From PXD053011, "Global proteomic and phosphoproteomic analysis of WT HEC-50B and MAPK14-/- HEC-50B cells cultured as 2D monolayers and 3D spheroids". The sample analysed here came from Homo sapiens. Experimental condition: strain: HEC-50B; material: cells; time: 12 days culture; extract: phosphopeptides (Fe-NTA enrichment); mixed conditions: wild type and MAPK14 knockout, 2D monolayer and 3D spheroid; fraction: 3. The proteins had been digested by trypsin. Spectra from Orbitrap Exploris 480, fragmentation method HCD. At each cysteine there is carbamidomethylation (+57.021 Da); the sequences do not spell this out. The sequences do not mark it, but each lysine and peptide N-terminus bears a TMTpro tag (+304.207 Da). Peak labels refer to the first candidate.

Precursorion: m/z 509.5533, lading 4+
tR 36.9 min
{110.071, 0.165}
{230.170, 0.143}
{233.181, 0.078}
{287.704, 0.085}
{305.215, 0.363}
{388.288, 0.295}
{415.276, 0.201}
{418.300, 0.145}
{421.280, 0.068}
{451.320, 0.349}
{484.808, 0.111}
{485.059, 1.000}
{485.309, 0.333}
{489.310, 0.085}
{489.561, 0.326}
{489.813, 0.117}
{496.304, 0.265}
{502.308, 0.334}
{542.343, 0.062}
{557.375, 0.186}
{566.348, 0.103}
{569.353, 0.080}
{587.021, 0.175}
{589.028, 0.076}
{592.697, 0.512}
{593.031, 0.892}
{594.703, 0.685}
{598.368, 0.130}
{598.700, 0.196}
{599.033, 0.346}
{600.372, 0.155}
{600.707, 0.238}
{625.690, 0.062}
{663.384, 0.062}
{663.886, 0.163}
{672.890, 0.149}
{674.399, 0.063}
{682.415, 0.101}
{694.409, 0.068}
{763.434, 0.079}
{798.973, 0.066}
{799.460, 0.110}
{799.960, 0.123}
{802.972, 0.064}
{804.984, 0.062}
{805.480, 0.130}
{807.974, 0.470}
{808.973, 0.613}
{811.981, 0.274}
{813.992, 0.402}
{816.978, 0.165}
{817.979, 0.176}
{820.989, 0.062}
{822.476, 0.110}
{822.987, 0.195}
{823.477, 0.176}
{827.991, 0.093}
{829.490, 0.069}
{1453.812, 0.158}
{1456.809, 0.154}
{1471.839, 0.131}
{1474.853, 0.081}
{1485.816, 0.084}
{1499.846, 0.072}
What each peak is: y1+ +K (451.320), y2+ +D (566.348), y3+ +Q (694.409), b1+ +L (418.300), b2++ +R (287.704), y4-H3PO4+ (763.434), y5-H3PO4++ (598.368), y7-H3PO4++ (682.415), b2-NH3+ (557.375), parent-H3PO4++++ (485.059), intact tag (305.215), parent-H3PO4++++ M+1 (485.309)
Possible identities:
1. LRPAKS[+79.9663]QDK, 99%
Chemical formula: C68[13C]21H155N18[15N]6O26P | Error: +1.6 ppm | Cleavages seen: 5 of 8 | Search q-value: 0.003 | Source protein: SH3 and PX domain-containing protein 2B (SH3PXD2B, A1X283) | Residues: 670-678 | Order taken from the database: P3-S6